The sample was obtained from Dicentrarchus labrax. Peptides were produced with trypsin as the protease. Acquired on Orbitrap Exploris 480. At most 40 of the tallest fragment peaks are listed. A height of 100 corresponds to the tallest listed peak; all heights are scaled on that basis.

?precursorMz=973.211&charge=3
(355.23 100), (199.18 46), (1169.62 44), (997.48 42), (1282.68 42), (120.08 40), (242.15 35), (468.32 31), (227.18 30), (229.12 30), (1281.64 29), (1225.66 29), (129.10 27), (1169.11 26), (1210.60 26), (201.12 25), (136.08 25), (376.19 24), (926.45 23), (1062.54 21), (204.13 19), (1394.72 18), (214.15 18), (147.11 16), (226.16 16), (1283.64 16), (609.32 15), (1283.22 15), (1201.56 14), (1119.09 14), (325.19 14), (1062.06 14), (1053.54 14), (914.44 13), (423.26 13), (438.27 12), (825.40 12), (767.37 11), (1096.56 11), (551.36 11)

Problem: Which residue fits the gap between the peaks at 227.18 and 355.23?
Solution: gap=128.05; residue=glutamine (Q); residue mass=128.06

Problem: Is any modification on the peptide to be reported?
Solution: No modification to report.

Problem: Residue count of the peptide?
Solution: Residues: 26.

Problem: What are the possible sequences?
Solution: LLQIITIQTEIEKLANVATTDADYIK - almost certain

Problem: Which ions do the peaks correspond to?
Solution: 355.23 is b3+ | 199.18 is a2+ | 1169.62 is y21++ 13C | 997.48 is y9+ | 242.15 is internal-LQ | 468.32 is b4+ | 227.18 is b2+ | 1281.64 is y12+ | 1225.66 is y22++ | 129.10 is y1-H2O+ | 1169.11 is y21++ | 1210.60 is y11+ | 136.08 is imm Y | 926.45 is y8+ | 1394.72 is y13+ | 214.15 is internal-LQ-CO | 147.11 is y1+ | 609.32 is y5+ | 1062.06 is y19++ | 1053.54 is y19-NH3++ | 423.26 is y3+ | 825.40 is y7+ | 1096.56 is y10+

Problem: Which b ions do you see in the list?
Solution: b2, b3 and b4.

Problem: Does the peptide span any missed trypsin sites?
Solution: 1 found, after K13.

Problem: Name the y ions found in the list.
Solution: y1, y3, y5, y7, y8, y9, y10, y11, y12, y13, y19, y21 and y22.